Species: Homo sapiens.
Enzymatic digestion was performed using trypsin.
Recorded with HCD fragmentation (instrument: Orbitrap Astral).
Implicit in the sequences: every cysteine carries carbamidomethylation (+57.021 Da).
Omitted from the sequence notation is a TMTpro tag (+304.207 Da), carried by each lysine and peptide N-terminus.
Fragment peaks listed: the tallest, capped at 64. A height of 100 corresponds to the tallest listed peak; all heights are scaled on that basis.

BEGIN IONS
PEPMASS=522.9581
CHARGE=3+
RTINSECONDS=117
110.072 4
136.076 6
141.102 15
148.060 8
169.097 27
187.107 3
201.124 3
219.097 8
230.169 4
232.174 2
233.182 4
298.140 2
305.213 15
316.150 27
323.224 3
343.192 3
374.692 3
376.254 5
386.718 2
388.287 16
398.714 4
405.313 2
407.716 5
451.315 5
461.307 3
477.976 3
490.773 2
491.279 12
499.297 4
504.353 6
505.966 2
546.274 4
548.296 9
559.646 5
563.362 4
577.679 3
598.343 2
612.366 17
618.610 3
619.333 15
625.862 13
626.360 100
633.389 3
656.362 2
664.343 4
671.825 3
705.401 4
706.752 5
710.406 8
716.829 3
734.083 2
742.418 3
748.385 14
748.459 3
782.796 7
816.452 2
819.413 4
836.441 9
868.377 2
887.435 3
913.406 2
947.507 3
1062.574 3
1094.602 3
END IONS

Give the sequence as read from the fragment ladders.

The neutral mass of the precursor (m/z 522.9581, 3+) is 1565.852 Da.

In the y series, reading runs from the C-terminus and begins at water plus a proton (19.018):
y1 148.060: +129.042 = E
y2 219.097: +71.037 = A
y3 316.150: +97.053 = P
y4 748.459: +432.309 = K(+304.21)
Difference between MH+ and the last y ion: 818.40 = a stretch that the mass alone does not identify

b series | from N-terminus | start H+ (1.007):
b1 376.254: +375.247 = A with the terminal +304.21
b2 491.279: +115.025 = D
b3 548.296: +57.017 = G
b4 619.333: +71.037 = A
b5 748.385: +129.052 = E
b6 819.413: +71.028 = A

Matched to ADGAEAKPAE, 1565.855 Da calc.

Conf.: 99%
Peaks accounted for: 141.102 internal PA-CO; 148.060 y1+; 169.097 internal PA; 219.097 y2+; 298.140 y3-H2O+; 305.213 intact tag; 316.150 y3+; 376.254 b1+; 491.279 b2+; 548.296 b3+; 619.333 b4+; 626.360 b7++; 633.389 internal EAK; 710.406 b9++; 748.385 b5+; 748.459 y4+; 819.413 b6+